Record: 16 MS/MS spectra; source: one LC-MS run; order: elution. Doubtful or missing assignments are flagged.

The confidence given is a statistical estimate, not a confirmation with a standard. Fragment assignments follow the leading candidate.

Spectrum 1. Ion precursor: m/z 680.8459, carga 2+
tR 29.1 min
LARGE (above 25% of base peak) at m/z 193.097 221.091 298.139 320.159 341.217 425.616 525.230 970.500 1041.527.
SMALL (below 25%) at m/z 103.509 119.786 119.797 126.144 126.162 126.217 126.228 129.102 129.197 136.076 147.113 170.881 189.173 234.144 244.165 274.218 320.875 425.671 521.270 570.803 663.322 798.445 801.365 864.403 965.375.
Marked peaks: 147.113 y1 +K; 244.165 y2 +P; 341.217 y3 +P; 798.445 y7; 970.500 y9 +GD; 1041.527 y10 +A; 521.270 y10(2+); 570.803 y11(2+) +V; 221.091 b2 +GY; 320.159 b3 +V; 129.102 y1-H2O; 193.097 a2; 136.076 immonium Y
Candidate peptides:
1. GYVAGDSK(cam)ANPPK (70%)

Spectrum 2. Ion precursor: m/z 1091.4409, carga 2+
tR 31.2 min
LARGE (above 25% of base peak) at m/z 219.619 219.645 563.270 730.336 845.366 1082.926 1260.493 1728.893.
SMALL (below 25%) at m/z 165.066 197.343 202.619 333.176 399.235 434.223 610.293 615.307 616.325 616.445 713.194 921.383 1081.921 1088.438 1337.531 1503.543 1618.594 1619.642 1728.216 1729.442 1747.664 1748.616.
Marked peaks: 333.176 y3 +GEK; 434.223 y4 +T; 563.270 y5 +E; 921.383 y8 +NED; 399.235 b3 +RLE; 615.307 b5 +TD; 730.336 b6 +D; 845.366 b7 +D; 1088.438 b9 +EN; 1260.493 b11 +GD; 1618.594 b14 +NED; 1747.664 b15 +E; 1081.921 precursor-H2O(2+)
Candidate peptides:
1. RLETDDDENGDNEDETGEK as its M+1 isotope (99%)
Explained intensity: 48%
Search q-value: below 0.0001
Protein: Hulk, isoform M (hlk, A0A0B4K7H1)
Residues: 728-746

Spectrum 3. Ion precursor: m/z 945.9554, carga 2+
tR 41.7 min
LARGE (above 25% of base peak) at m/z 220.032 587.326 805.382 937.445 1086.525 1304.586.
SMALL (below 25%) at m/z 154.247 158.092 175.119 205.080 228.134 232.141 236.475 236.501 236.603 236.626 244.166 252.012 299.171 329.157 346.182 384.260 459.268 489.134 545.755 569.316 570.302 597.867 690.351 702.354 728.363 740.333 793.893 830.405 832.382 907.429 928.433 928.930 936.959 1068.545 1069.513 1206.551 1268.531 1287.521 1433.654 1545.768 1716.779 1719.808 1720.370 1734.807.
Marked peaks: 175.119 y1 +R; 232.141 y2 +G; 346.182 y3 +N; 459.268 y4 +L; 587.326 y5 +Q; 702.354 y6 +D; 830.405 y7 +Q; 1086.525 y9 +QQ; 740.333 y12(2+) +QQD(na); 832.382 y14(2+) +AI; 228.134 b2 +LN; 299.171 b3 +A; 805.382 b7; 1304.586 b11; 1716.779 b15; 158.092 y1-NH3; 329.157 y3-NH3; 570.302 y5-NH3; 1069.513 y9-NH3; 936.959 precursor-H2O(2+); 937.445 precursor-NH3(2+)
Candidate peptides:
1. LNAIQQDQQQDQLNGR and a sodium ion in place of a proton (+21.982 Da), position not fixed by the fragments (90%)
Protein: Fat-body protein 1 (Fbp1, Q04691)
Residues: 415-430

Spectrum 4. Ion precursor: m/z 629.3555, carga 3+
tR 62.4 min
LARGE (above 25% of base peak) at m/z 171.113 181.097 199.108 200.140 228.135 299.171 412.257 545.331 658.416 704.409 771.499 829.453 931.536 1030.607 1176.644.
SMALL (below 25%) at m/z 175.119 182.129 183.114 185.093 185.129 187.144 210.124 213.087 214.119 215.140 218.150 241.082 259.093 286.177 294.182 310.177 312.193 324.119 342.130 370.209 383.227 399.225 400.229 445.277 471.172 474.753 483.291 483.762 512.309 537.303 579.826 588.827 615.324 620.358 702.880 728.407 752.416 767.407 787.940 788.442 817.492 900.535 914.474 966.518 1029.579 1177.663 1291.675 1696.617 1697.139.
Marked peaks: 175.119 y1 +R; 400.229 y3 +PQ; 615.324 y5 +SQ; 728.407 y6 +L; 829.453 y7 +T; 966.518 y8 +H; 483.762 y8(2+); 1176.644 y10 +PL; 588.827 y10(2+); 1291.675 y11 +D; 702.880 y12(2+) +I; 752.416 y13(2+) +V; 787.940 y14(2+) +A; 199.108 b2 +PT; 312.193 b3 +L; 383.227 b4 +A; 579.826 b11(2+); 474.753 y8-H2O(2+); 181.097 b2-H2O; 294.182 b3-H2O; 171.113 a2; 286.177 int TLA; 399.225 int AVID; 788.442 y14(2+) isotope
Candidate peptides:
1. PTLAVIDPLHTLSQPQR (99%)
Explained intensity: 36%
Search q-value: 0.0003

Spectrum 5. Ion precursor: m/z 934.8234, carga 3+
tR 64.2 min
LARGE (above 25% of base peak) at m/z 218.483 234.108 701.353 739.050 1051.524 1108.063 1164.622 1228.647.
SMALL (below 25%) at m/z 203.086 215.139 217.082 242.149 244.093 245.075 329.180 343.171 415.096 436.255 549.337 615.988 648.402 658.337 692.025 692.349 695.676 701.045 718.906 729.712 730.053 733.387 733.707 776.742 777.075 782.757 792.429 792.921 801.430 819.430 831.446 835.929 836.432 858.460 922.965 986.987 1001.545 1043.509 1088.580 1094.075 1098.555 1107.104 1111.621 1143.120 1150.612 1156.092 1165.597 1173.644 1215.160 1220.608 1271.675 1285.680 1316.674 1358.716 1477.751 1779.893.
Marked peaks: 234.108 y2 +TN; 343.171 b3 +DAR; 1098.555 b10; 801.430 b14(2+); 858.460 b15(2+) +N; 922.965 b16(2+) +E; 986.987 b17(2+) +Q; 1051.524 b18(2+) +E; 1108.063 b19(2+) +L; 1164.622 b20(2+) +L; 1228.647 b21(2+) +Q; 217.082 y2-NH3; 329.180 y3-H2O; 792.429 b14-H2O(2+); 792.921 b14-NH3(2+); 1156.092 b20-NH3(2+)
Candidate peptides:
1. DARPLGYPLDRPIHNEQELLQLTN (90%)
Explained intensity: 32%
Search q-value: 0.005
Protein: Fat-body protein 1 (Fbp1, Q04691)
Residues: 994-1017

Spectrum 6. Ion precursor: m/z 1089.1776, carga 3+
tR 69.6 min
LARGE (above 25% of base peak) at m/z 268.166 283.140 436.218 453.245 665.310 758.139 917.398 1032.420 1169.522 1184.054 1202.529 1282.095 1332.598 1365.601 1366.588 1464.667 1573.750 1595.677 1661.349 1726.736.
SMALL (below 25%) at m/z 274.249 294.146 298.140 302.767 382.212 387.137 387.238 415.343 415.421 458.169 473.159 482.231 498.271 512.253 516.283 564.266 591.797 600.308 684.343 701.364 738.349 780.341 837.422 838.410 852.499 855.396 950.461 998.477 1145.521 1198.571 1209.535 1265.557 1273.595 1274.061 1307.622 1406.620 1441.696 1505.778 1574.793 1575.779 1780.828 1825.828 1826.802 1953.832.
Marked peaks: 564.266 y5; 665.310 y6 +T; 780.341 y7 +D; 917.398 y8 +H; 1032.420 y9 +D; 1145.521 y10 +L; 1202.529 y11 +G; 1365.601 y12 +Y; 1464.667 y13 +V; 1595.677 y14 +M; 1726.736 y15 +M; 1825.828 y16 +V; 1953.832 y18 +GA; 1169.522 y22(2+); 1282.095 y24(2+) +PQ; 1332.598 y25(2+) +T; 283.140 b3 +NAP; 382.212 b4 +V; 453.245 b5 +A; 600.308 b6 +F; 701.364 b7 +T; 436.218 b5-NH3; 684.343 b7-NH3; 268.166 int APV; 516.283 int PVAFT
Candidate peptides:
1. NAPVAFTPQGQAQGAVMMVYGLDHDTSNTDK as its M+2 isotope (99%)
Explained intensity: 59%
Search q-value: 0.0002
Protein: Smooth, isoform T (sm, A0A0B4K7I2)
Residues: 304-334

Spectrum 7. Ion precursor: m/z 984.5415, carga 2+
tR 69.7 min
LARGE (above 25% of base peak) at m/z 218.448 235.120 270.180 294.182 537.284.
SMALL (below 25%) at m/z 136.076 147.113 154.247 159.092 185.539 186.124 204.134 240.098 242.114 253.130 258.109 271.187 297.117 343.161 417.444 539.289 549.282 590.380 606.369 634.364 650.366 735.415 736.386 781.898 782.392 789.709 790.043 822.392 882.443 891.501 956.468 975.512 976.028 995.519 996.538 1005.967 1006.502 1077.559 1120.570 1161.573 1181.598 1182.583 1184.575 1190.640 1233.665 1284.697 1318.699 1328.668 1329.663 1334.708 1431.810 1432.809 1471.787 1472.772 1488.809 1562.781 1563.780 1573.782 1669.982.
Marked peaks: 147.113 y1 +K; 294.182 y2 +F; 537.284 y4 +GW; 650.366 y5 +I; 891.501 y7 +LQ; 1120.570 y9 +ND; 1233.665 y10 +L; 1334.708 y11 +T; 1471.787 y12 +H; 736.386 y12(2+); 270.180 b2 +IK(fo); 634.364 b5 +LNH; 735.415 b6 +T; 1077.559 b9 +LND; 539.289 b9(2+); 1190.640 b10 +L; 1318.699 b11 +Q; 1431.810 b12 +I; 1488.809 b13 +G; 606.369 a5; 976.028 precursor-NH3(2+); 343.161 int LND; 159.092 immonium W; 1432.809 b12 isotope
Candidate peptides:
1. IK(fo)LNHTLNDLQIGWFK (75%)
2. (fo)-IKLNHTLNDLQIGWFK (10%)
Protein: Aconitate hydratase, mitochondrial (mAcon1, Q9VIE8)
Residues: 759-774

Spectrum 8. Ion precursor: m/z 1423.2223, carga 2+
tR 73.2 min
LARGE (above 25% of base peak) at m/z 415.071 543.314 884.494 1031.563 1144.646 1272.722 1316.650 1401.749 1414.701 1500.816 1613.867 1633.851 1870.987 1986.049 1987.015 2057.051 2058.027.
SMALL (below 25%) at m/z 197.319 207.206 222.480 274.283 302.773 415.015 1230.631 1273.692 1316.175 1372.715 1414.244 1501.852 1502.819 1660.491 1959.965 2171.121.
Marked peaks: 543.314 y5; 884.494 y8 +ANR; 1031.563 y9 +F; 1144.646 y10 +L; 1401.749 y12 +EQ; 1500.816 y13 +V; 1870.987 y16 +EQI; 2057.051 y18 +AD; 1316.175 y24(2+)
Candidate peptides:
1. NVGDTSTLADEQIVEQLFANRPVEAK as its M+1 isotope (65%)
2. NVGDTSTLADEQ(deam)IVEQLFANRPVEAK (20%)
Protein: Acetyl-coenzyme A synthetase (AcCoAS, Q9VP61)
Residues: 645-670

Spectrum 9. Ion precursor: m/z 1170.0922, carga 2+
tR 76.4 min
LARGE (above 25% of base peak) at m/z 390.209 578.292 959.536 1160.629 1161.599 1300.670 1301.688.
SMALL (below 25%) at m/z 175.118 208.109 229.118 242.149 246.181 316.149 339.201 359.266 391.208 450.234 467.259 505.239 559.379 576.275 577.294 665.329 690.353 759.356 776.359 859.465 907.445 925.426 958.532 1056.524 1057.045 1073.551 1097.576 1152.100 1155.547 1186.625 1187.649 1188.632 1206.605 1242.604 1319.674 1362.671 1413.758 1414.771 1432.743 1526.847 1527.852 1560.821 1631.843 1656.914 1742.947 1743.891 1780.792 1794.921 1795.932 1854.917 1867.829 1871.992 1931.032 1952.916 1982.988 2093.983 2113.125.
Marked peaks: 246.181 y2 +VK; 359.266 y3 +L; 559.379 y5 +SL; 859.465 y7 +YD(na); 1206.605 y10 +SPY; 1319.674 y11 +I; 1432.743 y12 +I; 1560.821 y14 +GA; 1631.843 y15 +A; 1794.921 y16 +Y; 229.118 b2 +LD; 316.149 b3 +S; 1780.792 b17; 1867.829 b18 +S; 2093.983 b20 +LL; 1301.688 y11-H2O; 1414.771 y12-H2O; 1161.599 precursor-NH3(2+); 242.149 int GAI; 1795.932 y16 isotope
Candidate peptides:
1. LDSASAYAGAIISPYYDSLLVK with a sodium ion in place of a proton (+21.982 Da) (unlocalised) (90%)
Protein: Pyruvate carboxylase (Pcb, Q0E9E2)
Residues: 409-430

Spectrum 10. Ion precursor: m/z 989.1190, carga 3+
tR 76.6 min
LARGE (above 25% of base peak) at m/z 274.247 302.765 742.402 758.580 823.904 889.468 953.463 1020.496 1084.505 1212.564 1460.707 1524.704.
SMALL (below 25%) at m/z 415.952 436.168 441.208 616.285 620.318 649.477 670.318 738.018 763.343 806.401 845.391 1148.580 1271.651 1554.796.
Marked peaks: 620.318 y5; 806.401 y6 +W; 953.463 y7 +F; 1084.505 y8 +M; 1212.564 y9 +Q; 1524.704 y12 +PSQ; 742.402 y6-CH4SO; 889.468 y7-CH4SO; 1460.707 y12-CH4SO; 441.208 int PSQQ
Candidate peptides:
1. VTEDGSVQFWQYPSQQMFWNAM(ox)LR as its M+1 isotope (80%)
2. VTEDGSVQ(deam)FWQYPSQQMFWNAM(ox)LR (5%)
3. VTEDGSVQFWQ(deam)YPSQQMFWNAM(ox)LR (5%)
Protein: Holocytochrome c-type synthase (Cchl, Q9VD55)
Residues: 104-127

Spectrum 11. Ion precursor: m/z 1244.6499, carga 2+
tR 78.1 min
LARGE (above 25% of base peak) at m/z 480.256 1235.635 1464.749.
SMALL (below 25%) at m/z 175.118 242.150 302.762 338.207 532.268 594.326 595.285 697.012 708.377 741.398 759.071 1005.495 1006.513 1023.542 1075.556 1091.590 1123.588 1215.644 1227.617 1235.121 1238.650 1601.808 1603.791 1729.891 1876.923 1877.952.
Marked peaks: 175.118 y1 +R; 480.256 y4 +FAS; 595.285 y5 +D; 708.377 y6 +I; 1091.590 y10; 1238.650 y11 +F; 1464.749 y13 +PE; 1601.808 y14 +H; 1729.891 y15 +Q; 1876.923 y16 +F; 1123.588 y19(2+) +LQQ; 242.150 b2 +QL; 1023.542 b8; 338.207 b3-NH3; 594.326 b5-NH3; 741.398 b6-NH3; 1006.513 b8-NH3; 1235.121 precursor-H2O(2+); 1235.635 precursor-NH3(2+)
Candidate peptides:
1. QLLQQFQHPEFAQAIIDFASR as its M+1 isotope (99%)
Explained intensity: 85%
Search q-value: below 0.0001
Protein: GH11143p (Dci, Q8MR61)
Residues: 239-259

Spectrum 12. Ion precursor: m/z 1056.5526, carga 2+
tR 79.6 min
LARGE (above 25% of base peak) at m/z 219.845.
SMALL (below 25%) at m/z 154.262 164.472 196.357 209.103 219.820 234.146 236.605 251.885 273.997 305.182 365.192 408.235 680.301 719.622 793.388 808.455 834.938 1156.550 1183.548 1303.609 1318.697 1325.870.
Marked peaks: 234.146 y2 +SK; 305.182 y3 +A; 808.455 y7; 1318.697 y11; 365.192 b4; 680.301 b7 +ADE; 793.388 b8 +L; 1156.550 b11 +SYL; 1303.609 b12 +F
Candidate peptides:
1. GVAHADELSYLFYNIIASK as its M+1 isotope (90%)
Explained intensity: 37%
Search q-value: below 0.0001
Protein: carboxylesterase (alpha-Est2, Q961N0)
Residues: 467-485

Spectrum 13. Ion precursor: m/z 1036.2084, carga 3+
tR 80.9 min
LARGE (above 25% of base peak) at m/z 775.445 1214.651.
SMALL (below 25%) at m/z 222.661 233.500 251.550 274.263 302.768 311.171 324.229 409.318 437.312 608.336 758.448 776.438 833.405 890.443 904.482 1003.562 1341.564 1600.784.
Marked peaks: 775.445 y6; 904.482 y7 +E; 1003.562 y8 +V; 1214.651 y10 +PN; 324.229 b3 +IPI; 437.312 b4 +I; 1600.784 b14-CH4SO; 409.318 a4; 311.171 int PNV
Candidate peptides:
1. IPIILPM(ox)WHEGMDDLLPNVEPYVIQR as its M+2 isotope (30%)
2. IPIILPMWHEGM(ox)DDLLPNVEPYVIQR as its M+2 isotope (25%)

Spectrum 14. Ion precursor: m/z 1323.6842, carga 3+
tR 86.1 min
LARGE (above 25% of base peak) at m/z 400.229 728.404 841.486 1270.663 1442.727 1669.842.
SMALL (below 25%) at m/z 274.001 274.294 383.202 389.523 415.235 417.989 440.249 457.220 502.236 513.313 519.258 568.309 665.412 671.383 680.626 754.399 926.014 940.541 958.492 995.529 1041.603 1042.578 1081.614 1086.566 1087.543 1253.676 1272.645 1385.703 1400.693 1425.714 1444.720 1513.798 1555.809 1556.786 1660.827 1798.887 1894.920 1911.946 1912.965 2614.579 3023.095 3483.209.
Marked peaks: 400.229 y3 +PQR; 513.313 y4 +L; 671.383 y6 +GT; 728.404 y7 +G; 841.486 y8 +I; 940.541 y9 +V; 1041.603 y10 +T; 1270.663 y12 +ND; 1385.703 y13 +D; 1442.727 y14 +G; 1555.809 y15 +L; 1669.842 y16 +N; 1798.887 y17 +E; 1911.946 y18 +L; 519.258 b5; 958.492 b10; 1086.566 b11 +Q; 1272.645 b12 +W; 1400.693 b14 +GA; 1513.798 b15 +I; 383.202 y3-NH3; 1425.714 y14-NH3; 1894.920 y18-NH3; 502.236 b5-NH3; 440.249 int TLPQ; 568.309 int PGTAIQ; 1912.965 y18 isotope
Candidate peptides:
1. QVSGFPGTAIQWGAIGDTGLVLENLGDNDTVIGGTLPQR as its M+2 isotope (99%)
Explained intensity: 80%
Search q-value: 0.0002
Protein: Fatty acid synthase (FASN1, B7Z001)
Residues: 2078-2116

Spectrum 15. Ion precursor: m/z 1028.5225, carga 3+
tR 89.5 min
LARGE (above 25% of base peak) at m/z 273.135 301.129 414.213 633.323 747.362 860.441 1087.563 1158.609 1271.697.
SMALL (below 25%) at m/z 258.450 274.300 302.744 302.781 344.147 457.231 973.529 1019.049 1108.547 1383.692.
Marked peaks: 633.323 y5; 747.362 y6 +N; 860.441 y7 +I; 973.529 y8 +L; 1087.563 y9 +N; 1158.609 y10 +A; 1271.697 y11 +L; 301.129 b2 +NW; 414.213 b3 +L; 273.135 a2; 344.147 int DLD
Candidate peptides:
1. NWLLWQQHADLDYQLANLINSIEER as its M+1 isotope (90%)
Explained intensity: 84%
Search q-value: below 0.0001
Protein: Muscle-specific protein 300 kDa (Msp300, M9MRD1)
Residues: 11370-11394

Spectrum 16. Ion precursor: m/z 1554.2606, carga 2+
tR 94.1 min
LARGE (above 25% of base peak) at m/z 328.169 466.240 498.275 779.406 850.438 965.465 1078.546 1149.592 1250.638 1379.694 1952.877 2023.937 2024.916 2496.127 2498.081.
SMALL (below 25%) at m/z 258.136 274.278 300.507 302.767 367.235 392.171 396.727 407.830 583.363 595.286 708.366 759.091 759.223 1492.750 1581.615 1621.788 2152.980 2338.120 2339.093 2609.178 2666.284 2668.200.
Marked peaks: 466.240 y4; 595.286 y5 +E; 708.366 y6 +L; 779.406 y7 +A; 850.438 y8 +A; 965.465 y9 +D; 1078.546 y10 +I; 1149.592 y11 +A; 1250.638 y12 +T; 1379.694 y13 +E; 1492.750 y14 +I; 1621.788 y15 +E; 1952.877 y18 +SDE; 2023.937 y19 +A; 2338.120 y21 +WQ; 2496.127 y23 +GT; 2666.284 y25 +GI; 328.169 b3 +MPV; 498.275 b5 +IG; 367.235 int PVIG
Candidate peptides:
1. MPVIGIGTWQASDEEIETAIDAALEAGYR as its M+1 isotope (99%)
Explained intensity: 71%
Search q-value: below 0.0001
Protein: LD24679p (Ar5, Q9VHX4)
Residues: 15-43

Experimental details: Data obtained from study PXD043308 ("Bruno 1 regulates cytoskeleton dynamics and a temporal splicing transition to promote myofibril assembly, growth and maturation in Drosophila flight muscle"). Biological source: Drosophila melanogaster. Recorded for this sample: material: flight muscle. The protease used was trypsin. The instrument in this experiment was Q Exactive HF; ions were fragmented by HCD.